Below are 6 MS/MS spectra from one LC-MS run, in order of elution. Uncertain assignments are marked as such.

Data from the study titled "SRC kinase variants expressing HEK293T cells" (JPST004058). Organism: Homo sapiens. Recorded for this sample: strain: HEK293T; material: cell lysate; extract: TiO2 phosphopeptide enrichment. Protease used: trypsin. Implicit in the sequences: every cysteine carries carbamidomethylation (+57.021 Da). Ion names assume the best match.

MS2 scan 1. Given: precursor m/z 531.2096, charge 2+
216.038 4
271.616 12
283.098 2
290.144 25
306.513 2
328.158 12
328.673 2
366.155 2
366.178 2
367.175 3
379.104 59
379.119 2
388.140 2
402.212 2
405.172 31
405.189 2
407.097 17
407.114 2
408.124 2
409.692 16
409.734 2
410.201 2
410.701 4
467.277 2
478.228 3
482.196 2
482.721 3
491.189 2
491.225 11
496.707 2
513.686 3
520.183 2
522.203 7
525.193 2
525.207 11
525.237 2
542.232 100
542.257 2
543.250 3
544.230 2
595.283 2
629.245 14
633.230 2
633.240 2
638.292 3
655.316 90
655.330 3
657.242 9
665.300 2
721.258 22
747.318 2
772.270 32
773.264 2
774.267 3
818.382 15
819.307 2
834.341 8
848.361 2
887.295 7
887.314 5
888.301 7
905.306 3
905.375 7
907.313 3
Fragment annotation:
  290.144 y2+ +DR
  405.172 y3+ +D
  542.232 y4+ +H
  271.616 y4++
  655.316 y5+ +L
  328.158 y5++
  818.382 y6+ +Y
  409.692 y6++
  407.097 b2+ +Y(ph)Y
  520.183 b3+ +L
  657.242 b4+ +H
  772.270 b5+ +D
  887.295 b6+ +D
  388.140 y3-NH3+
  525.207 y4-NH3+
  638.292 y5-NH3+
  216.038 a1+
  379.104 a2+
  629.245 a4+
  522.203 prec-H2O++
  366.178 int LHD
  888.301 b6+ isotope
Interpretation: Y(ph)YLHDDR, probability 99%
Modified residues: phosphorylation on Y1 | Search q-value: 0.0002

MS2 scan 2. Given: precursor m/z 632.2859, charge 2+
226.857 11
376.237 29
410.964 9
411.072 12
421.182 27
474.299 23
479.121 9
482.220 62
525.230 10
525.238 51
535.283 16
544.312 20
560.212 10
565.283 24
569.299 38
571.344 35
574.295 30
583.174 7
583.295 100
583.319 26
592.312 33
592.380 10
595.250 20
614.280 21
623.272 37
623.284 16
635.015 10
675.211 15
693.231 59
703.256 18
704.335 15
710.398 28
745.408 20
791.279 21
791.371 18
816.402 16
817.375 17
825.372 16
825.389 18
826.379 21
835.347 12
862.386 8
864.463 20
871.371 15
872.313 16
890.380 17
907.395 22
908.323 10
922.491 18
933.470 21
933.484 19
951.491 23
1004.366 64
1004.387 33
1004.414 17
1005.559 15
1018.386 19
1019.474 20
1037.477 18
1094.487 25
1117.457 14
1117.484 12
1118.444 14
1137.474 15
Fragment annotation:
  474.299 y4+
  571.344 y5+ +P
  745.408 y7+ +SS
  525.238 y9++ +S(ph)H
  693.231 b6+
  1004.366 b9+ +PVD
  1117.457 b10+ +L
  864.463 y8-H2O+
  951.491 y9-H3PO4+
  421.182 b4-H3PO4+
  595.250 b6-H3PO4+
  675.211 b6-H2O+
  791.371 b8-H3PO4+
  1019.474 b10-H3PO4+
  583.295 prec-H3PO4++
  623.284 prec-H2O++
Interpretation: DVS(ph)HSSPVDLK, probability 80%; alternatively DVSHS(ph)SPVDLK, probability 15%; alternatively DVSHSS(ph)PVDLK, probability 5%

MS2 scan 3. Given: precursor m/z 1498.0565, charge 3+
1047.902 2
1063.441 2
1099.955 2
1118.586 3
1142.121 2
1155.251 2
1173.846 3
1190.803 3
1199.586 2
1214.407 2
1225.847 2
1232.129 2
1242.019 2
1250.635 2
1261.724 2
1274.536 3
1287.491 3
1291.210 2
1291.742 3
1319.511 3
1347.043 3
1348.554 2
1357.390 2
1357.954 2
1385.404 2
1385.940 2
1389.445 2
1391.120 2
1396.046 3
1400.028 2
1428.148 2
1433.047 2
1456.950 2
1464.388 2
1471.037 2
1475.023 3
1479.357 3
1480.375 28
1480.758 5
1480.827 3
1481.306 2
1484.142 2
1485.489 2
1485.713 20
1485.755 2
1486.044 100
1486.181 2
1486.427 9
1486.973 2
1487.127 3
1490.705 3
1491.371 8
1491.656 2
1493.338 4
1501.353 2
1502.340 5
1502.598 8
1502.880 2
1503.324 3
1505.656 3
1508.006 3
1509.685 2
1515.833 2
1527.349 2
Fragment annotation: no ion series assigned
Interpretation: unknown

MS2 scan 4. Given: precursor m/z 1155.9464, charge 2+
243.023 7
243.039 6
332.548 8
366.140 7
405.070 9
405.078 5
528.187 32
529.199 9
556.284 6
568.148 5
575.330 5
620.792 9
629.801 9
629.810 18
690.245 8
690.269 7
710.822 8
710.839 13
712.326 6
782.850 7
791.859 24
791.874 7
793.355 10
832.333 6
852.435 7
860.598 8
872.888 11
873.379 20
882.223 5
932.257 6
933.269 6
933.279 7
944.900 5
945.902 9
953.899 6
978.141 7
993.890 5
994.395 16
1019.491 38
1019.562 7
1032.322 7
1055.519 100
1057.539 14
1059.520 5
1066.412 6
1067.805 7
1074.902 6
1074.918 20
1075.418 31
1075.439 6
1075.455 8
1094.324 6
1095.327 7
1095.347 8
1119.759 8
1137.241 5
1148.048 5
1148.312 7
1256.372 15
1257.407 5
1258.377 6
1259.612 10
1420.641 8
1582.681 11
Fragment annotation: no ion series assigned
Interpretation: unknown

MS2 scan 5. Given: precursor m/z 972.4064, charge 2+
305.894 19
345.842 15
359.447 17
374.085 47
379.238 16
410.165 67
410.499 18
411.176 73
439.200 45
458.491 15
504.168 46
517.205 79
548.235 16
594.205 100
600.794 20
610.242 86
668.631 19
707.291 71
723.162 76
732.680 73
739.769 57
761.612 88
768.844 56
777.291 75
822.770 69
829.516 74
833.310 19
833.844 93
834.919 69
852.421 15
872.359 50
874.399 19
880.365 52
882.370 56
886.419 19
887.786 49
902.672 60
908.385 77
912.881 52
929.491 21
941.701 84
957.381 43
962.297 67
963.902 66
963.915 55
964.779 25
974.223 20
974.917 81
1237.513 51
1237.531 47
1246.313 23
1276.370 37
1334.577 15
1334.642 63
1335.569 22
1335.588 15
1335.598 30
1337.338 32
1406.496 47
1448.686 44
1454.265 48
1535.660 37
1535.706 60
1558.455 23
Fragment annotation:
  1237.531 y9+
  1334.577 y10+ +P
  1535.660 y12+ +SN
  833.844 y13++ +M
  707.291 b6+
  957.381 b8+ +SY
  777.291 b7-NH3+
  963.902 prec-NH3++
  1335.569 y10+ isotope
  1335.588 y10+ isotope
Interpretation: NYMSNPSYNY(ph)EIVNR, probability 65%; alternatively NYMSNPSY(ph)NYEIVNR, probability 25%

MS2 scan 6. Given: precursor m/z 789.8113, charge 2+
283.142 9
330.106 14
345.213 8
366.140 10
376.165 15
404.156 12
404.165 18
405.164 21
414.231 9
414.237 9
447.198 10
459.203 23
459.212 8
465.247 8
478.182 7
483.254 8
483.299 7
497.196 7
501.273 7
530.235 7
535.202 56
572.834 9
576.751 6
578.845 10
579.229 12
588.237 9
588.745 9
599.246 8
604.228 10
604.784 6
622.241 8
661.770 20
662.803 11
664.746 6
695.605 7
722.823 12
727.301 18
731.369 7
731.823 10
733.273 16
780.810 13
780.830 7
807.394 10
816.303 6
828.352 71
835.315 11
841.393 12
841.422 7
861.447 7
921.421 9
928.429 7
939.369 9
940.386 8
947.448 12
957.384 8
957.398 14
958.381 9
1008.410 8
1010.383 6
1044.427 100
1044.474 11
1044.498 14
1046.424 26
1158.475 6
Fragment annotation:
  376.165 y3+ +EDL
  816.303 b6+
  780.810 prec-H2O++
Interpretation: CCRSHDLCNEDL, probability 35%; alternatively something unlisted, probability 65%